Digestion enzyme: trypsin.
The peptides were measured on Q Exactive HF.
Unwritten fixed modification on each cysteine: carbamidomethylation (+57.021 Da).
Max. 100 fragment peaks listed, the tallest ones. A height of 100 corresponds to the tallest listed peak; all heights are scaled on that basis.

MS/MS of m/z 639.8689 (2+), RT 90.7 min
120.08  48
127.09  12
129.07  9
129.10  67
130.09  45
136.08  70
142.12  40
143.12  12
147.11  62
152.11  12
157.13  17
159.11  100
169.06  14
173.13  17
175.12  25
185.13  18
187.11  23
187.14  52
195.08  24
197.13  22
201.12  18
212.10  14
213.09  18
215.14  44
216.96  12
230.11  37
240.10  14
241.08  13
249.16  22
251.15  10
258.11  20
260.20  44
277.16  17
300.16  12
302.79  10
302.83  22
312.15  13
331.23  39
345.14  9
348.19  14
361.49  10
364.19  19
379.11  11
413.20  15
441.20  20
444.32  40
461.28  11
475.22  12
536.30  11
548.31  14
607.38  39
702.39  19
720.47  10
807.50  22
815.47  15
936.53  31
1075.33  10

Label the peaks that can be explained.
* 147.11 = y1
* 260.20 = y2
* 331.23 = y3
* 444.32 = y4
* 607.38 = y5
* 720.47 = y6
* 807.50 = y7
* 936.53 = y8
* 215.14 = b2
* 129.10 = y1-H2O
* 130.09 = y1-NH3
* 197.13 = b2-H2O
* 187.14 = a2
* 345.14 = internal QES
* 348.19 = internal YLA
* 364.19 = internal SLY
* 461.28 = internal LYLA
* 136.08 = imm Y

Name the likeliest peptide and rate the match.
1. ITQESLYLAIK - 99%

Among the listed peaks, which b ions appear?
b2.

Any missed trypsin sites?
Count: 0.

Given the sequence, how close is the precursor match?
The calculated value is m/z 639.8688, and the resulting error is +0.1 ppm.

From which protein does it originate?
Methionine aminopeptidase (map2, B4F2D4, Proteus mirabilis), residues 128 to 138.